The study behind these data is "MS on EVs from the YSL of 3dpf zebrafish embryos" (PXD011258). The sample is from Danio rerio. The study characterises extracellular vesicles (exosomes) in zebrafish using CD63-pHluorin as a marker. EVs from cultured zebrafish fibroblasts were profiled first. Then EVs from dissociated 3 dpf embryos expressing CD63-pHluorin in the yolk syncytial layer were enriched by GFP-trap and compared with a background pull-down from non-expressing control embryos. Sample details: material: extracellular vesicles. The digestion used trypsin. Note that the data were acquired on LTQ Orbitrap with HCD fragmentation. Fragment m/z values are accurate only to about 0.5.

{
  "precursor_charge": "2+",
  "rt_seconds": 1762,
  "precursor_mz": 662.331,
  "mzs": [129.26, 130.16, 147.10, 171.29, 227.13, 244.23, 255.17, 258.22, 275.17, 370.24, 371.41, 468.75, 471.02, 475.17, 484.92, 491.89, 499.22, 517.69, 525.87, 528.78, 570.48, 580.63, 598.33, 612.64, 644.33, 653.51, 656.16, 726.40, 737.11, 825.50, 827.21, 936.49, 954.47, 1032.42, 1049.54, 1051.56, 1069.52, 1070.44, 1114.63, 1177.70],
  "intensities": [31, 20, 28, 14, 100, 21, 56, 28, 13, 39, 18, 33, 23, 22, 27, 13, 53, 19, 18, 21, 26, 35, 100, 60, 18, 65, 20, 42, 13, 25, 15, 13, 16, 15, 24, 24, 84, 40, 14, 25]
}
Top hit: [Delta:H(2)C(2)]-VEDEVNHSIQK
Posterior probability: 0.85
Other contenders: something unlisted (0.15)
Modified residues: an acetaldehyde adduct on the N-terminus; Calculated mass: 1322.6466 Da; Matched intensity: 65%; Backbone bonds with an ion: 7 of 10; Neutral mass: 1322.647 Da; Residues whose order the peaks leave open: V1-E2, N6-S8
Ions assigned: 147.10 [y_1], 227.13 [a_2], 255.17 [b_2], 258.22 [y_2-NH3], 275.17 [y_2], 370.24 [b_3], 468.75 [b_8 2+ or y_8-H2O 2+], 499.22 [b_4], 598.33 [b_5], 653.51 [parent-H2O 2+], 726.40 [y_6], 825.50 [y_7], 936.49 [b_8], 954.47 [y_8], 1032.42 [b_9-NH3], 1049.54 [b_9], 1051.56 [y_9-H2O], 1069.52 [y_9], 1070.44 [y_9 13C], 1177.70 [b_10]